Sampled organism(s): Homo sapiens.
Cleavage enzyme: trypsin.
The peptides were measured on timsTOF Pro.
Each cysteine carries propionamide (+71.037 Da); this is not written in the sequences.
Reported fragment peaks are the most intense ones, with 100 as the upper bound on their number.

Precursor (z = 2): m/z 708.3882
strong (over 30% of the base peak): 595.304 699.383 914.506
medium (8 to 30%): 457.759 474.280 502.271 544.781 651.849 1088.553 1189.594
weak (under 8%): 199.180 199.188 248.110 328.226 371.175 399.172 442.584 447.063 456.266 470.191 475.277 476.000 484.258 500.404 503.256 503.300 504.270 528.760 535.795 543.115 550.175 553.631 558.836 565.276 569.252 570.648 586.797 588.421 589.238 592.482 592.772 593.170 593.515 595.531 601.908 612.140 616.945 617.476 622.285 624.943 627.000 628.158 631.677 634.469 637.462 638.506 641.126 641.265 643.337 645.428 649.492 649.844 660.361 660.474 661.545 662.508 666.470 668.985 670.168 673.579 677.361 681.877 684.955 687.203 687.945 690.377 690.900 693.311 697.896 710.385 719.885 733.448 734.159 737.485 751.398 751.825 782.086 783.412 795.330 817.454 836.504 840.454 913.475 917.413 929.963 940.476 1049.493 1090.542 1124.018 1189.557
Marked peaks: y9 (914.506); p-H2O(2+) (699.383); y11(2+) (595.304); y10(2+) (544.781); y10 (1088.553); b4 (502.271); y11 (1189.594); y12(2+) (651.849); y9(2+) (457.759); y5 (503.300); b4-H2O (484.258); b8 (913.475); a2 (199.180); y8 (817.454); y11-NH3(2+) (586.797); y12-NH3(2+) (643.337); b3 (328.226)
Candidate: ILTCPSNLGTGLR
Match confidence: almost certain, 99%
Theoretical neutral mass: 1414.7602 Da | Mass error: +1.1 ppm | Cleavage: one end was not made by the enzyme